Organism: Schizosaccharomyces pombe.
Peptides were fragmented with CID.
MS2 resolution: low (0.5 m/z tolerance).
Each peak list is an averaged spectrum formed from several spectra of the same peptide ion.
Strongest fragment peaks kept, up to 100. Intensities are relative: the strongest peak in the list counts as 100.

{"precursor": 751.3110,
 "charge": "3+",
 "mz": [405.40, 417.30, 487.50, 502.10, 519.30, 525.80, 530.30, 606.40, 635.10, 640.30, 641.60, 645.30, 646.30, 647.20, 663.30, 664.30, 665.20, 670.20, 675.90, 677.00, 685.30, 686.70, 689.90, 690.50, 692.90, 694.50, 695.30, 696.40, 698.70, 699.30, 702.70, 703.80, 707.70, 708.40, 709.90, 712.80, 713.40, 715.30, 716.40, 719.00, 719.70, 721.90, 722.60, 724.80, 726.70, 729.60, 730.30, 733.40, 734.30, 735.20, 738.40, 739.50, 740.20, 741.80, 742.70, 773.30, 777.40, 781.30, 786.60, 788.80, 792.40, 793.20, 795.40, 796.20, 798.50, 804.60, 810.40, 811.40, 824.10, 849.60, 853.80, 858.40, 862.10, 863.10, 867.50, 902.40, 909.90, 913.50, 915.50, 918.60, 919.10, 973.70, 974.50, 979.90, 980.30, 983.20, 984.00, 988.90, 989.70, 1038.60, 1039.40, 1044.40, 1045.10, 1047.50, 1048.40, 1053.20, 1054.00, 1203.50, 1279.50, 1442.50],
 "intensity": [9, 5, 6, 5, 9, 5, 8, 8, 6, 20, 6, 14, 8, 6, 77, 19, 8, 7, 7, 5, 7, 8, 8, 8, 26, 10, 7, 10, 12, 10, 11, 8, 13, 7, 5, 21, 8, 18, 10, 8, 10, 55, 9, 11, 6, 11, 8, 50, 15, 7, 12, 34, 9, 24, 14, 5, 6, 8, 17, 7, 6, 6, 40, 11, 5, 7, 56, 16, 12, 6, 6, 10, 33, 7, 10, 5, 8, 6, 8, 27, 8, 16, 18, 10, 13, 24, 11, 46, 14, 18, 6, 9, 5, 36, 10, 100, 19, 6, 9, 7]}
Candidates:
1) SAEELDKEM(+15.99)DDYFGSNEKE | 99%
Modifications: oxidation on M9
Monoisotopic mass: 2250.9111 Da
Protein's organism: Schizosaccharomyces pombe
Order taken from the database: S1-A2
Peak identities: 405.40 = y3 | 519.30 = y4 | 606.40 = y5 | 663.30 = y6 | 810.40 = y7 | 1203.50 = y10 | 675.90 = y11(2+) | 740.20 = y12(2+) | 804.60 = y13(2+) | 862.10 = y14(2+) | 918.60 = y15(2+) | 983.20 = y16(2+) | 1047.50 = y17(2+) | 417.30 = b4 | 530.30 = b5 | 645.30 = b6 | 773.30 = b7 | 902.40 = b8 | 1279.50 = b11 | 640.30 = b11(2+) | 1442.50 = b12 | 721.90 = b12(2+) | 795.40 = b13(2+) | 824.10 = b14(2+) | 867.50 = b15(2+) | 988.90 = b17(2+) | 1053.20 = b18(2+) | 792.40 = y7-18 | 712.80 = b12-18(2+) | 858.40 = b15-18(2+) | 979.90 = b17-18(2+) | 664.30 = y6 iso1 | 811.40 = y7 iso1